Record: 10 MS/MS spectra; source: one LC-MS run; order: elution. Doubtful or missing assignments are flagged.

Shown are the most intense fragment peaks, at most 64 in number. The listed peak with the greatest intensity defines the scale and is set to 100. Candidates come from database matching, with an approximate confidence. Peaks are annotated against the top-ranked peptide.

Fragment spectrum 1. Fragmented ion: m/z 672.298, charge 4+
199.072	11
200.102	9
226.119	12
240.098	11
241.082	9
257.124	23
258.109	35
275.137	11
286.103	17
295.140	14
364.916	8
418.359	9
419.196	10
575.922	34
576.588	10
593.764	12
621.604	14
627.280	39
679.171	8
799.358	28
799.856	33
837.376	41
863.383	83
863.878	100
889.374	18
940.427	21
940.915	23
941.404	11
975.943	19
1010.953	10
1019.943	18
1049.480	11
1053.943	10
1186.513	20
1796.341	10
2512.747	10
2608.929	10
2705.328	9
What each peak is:
275.137  y2 +QQ
837.376  b7
419.196  b7^2+
1049.480  b9 +PD
1186.513  b10 +H
593.764  b10^2+
799.358  b14^2+
863.383  b15^2+ +Q
575.922  b15^3+
940.427  b17^2+ +PG
627.280  b17^3+
975.943  b18^2+ +A
257.124  y2-H2O
258.109  y2-NH3
1010.953  b19-NH3^2+
200.102  int. QA
226.119  int. PQ
799.856  b14^2+ 13C
863.878  b15^2+ 13C
ID: VREAEHDPDHPQADQPGASSESAQQ, probability 90%
Order not fixed by the main ion series: V1-D7, P8-D9, P11-D14, P16-G17, S19-A23

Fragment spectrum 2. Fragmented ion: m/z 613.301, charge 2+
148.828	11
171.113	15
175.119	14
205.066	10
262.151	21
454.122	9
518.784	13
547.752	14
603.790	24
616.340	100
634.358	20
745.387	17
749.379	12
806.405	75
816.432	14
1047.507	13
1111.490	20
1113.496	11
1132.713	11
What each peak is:
175.119  y1 +R
262.151  y2 +S
634.358  y6
749.379  y7 +D
806.405  y8 +G
171.113  b2 +IG
616.340  y6-H2O
1047.507  y11-CH4SO
603.790  p-H2O^2+
205.066  int. M(ox)G
ID: IGTM(ox)GDSTALSR isolated at M+1, probability 99%
Order not fixed by the main ion series: I1-G2, T3-M4, S7-L10

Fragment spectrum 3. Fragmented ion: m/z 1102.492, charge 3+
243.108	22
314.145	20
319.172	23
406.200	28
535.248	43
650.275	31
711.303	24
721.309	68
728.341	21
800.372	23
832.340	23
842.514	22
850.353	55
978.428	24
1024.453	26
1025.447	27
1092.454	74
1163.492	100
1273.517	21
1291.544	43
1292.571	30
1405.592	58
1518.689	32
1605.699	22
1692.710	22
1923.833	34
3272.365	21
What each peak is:
319.172  y3 +GSR
406.200  y4 +S
535.248  y5 +E
650.275  y6 +D
721.309  y7 +A
850.353  y8 +E
978.428  y9 +Q
1092.454  y10 +N
1163.492  y11 +A
1291.544  y12 +Q
1405.592  y13 +N
1518.689  y14 +L
1605.699  y15 +S
1692.710  y16 +S
1923.833  y19 +GSS
728.341  b8
832.340  y8-H2O
1273.517  y12-H2O
711.303  b8-NH3
1024.453  b12-NH3
243.108  int. NQ
314.145  int. QGQ
ID: QSQGQGAAAGNAGAGGVGSSSSLNQANQEADESGSR, probability 90%
Order not fixed by the main ion series: Q1-A8, A9-V17, G18-S20, G34-R36

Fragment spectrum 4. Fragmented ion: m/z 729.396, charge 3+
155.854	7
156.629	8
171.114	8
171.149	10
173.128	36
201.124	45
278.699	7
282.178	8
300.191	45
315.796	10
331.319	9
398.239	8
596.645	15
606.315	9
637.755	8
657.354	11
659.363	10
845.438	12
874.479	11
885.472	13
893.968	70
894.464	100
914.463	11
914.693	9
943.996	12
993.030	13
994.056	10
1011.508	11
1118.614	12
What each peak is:
874.479  y7
1011.508  y8 +H
845.438  y15^2+
893.968  y16^2+ +P
993.030  y18^2+ +VV
201.124  b2 +TV
300.191  b3 +V
282.178  b3-H2O
173.128  a2
894.464  y16^2+ 13C
ID: TVVVPTGAHAQIHQETEVIR isolated at M+1, probability 90%
Order not fixed by the main ion series: T1-V2, T6-I12, Q14-R20

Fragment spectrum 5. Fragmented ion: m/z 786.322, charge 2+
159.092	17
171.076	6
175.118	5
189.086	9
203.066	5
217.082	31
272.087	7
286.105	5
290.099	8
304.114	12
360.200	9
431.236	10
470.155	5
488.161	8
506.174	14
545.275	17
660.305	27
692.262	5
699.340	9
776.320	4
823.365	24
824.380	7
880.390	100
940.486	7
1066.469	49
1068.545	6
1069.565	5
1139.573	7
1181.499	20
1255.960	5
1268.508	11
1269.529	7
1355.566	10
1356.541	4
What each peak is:
175.118  y1 +R
360.200  y3 +GQ
431.236  y4 +A
545.275  y5 +N
660.305  y6 +N(deam)
823.365  y7 +Y
880.390  y8 +G
1066.469  y9 +W
1181.499  y10 +D
1355.566  y12 +SS
217.082  b2 +TD
304.114  b3 +S
506.174  b5 +SD
692.262  b6 +W
286.105  b3-H2O
488.161  b5-H2O
189.086  a2
203.066  int. DS
272.087  int. DSS-H2O
290.099  int. DSS
159.092  imm. W
ID: TDSSDWGYN(deam)NAGQR, probability 95%; TDSSDWGYNN(deam)AGQR, probability 5%
These differ only in where the modification sits.
Order not fixed by the main ion series: T1-D2, G12-Q13

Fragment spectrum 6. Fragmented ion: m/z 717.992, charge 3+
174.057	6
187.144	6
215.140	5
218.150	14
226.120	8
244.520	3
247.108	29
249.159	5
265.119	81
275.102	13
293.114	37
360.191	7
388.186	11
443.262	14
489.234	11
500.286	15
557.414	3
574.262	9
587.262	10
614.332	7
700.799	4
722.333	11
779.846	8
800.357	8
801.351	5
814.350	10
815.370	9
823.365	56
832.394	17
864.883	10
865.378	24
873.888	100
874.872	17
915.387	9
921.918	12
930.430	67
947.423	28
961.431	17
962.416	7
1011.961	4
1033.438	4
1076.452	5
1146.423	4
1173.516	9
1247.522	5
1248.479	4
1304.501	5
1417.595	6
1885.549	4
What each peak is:
218.150  y2 +AK
443.262  y4 +PQ
500.286  y5 +G
832.394  y7 +W(diox)N
947.423  y8 +D
1173.516  y10 +PE
587.262  y10^2+
722.333  y12^2+ +RN
779.846  y13^2+ +D
823.365  y14^2+ +S
873.888  y15^2+ +T
930.430  y16^2+ +L
1011.961  y17^2+ +Y
293.114  b2 +EY
815.370  y7-NH3
864.883  y15-H2O^2+
865.378  y15-NH3^2+
921.918  y16-NH3^2+
275.102  b2-H2O
388.186  b3-H2O
489.234  b4-H2O
961.431  b8-H2O
962.416  b8-NH3
265.119  a2
187.144  int. LT-CO
215.140  int. LT
226.120  int. PQ
ID: EYLTSDRNPEDW(diox)NGPQAK, probability 90%
Order not fixed by the main ion series: R7-N8, P9-E10, W12-N13, P15-Q16, A17-K18

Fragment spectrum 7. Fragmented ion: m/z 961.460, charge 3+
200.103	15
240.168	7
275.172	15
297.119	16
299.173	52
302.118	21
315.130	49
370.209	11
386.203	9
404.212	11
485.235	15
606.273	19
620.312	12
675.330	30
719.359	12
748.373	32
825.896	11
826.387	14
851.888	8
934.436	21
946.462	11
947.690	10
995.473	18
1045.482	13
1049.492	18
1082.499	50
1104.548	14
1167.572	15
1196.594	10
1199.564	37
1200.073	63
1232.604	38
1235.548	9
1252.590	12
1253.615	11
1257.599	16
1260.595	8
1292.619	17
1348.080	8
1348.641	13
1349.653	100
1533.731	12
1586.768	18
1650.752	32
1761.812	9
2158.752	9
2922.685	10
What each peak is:
275.172  y2 +QK
404.212  y3 +E
606.273  y5 +SD
719.359  y6 +L
995.473  y8 +FE
1082.499  y9 +S
1252.590  y11 +GI
1349.653  y12 +P
675.330  y12^2+
1650.752  y15 +PGM(ox)
825.896  y15^2+
1199.564  y23^2+
1292.619  y25^2+ +AD
299.173  b3 +AVQ
370.209  b4 +A
485.235  b5 +D
1104.548  b12
1232.604  b13 +Q
1533.731  b16 +PGM(ox)
386.203  y3-H2O
1586.768  y15-CH4SO
1761.812  y16-NH3
1167.572  y23-CH4SO^2+
200.103  int. QA
302.118  int. PGM(ox)
315.130  int. QAD
1200.073  y23^2+ 13C
ID: AVQADPSAAHGVQPGM(ox)PGISFELSDEQK, probability 50%; AVQADPSAAHGVQP(ox)GMPGISFELSDEQK, probability 40%
These differ only in where the modification sits.

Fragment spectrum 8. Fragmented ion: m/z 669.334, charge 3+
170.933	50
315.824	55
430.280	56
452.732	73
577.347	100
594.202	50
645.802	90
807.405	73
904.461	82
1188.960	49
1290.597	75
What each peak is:
430.280  y4
577.347  y5 +F
807.405  y7 +DD
904.461  y8 +P
452.732  y8^2+
1290.597  y12
645.802  y12^2+
ID: GTGIVTSVPSDSPDDFAALR isolated at M+1, probability 90%
Order not fixed by the main ion series: G1-V8, P9-S12, A17-R20

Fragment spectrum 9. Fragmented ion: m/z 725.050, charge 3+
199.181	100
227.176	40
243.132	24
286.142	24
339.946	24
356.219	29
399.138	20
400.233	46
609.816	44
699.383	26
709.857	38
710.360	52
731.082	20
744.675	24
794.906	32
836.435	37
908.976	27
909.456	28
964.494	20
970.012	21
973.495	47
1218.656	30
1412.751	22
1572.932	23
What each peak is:
400.233  y4
699.383  y7 +GEI
836.435  y8 +H
609.816  y12^2+
709.857  y14^2+ +AE
794.906  y16^2+ +GL
908.976  y18^2+ +LD
973.495  y19^2+ +E
227.176  b2 +LI
356.219  b3 +E
964.494  y19-H2O^2+
199.181  a2
286.142  int. LDG
710.360  y14^2+ 13C
ID: LIELDGLAEGPIDHGEIPAGR isolated at M+1, probability 90%
Order not fixed by the main ion series: L4-D5, G6-L7, A8-E9, G10-D13, G15-I17, P18-R21

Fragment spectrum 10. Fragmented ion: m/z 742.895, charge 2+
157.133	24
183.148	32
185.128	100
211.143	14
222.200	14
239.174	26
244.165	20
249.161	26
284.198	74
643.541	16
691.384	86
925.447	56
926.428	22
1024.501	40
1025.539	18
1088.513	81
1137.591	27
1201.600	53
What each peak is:
691.384  y6
925.447  y8 +SM(ox)
1088.513  y9 +Y
1201.600  y10 +I
185.128  b2 +LA
284.198  b3 +V
157.133  a2
ID: LAVIYSM(ox)PGQYVK, probability 90%
Order not fixed by the main ion series: L1-A2, S6-M7, P8-K13

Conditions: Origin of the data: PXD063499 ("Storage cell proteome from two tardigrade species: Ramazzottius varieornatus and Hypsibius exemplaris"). Species listed for the study: Ramazzottius varieornatus and Hypsibius exemplaris. Experimental condition: material: storage cells; treatment: starved 48 h. Enzyme used for proteolysis: trypsin. MS/MS on Orbitrap Exploris 480, fragmentation by HCD.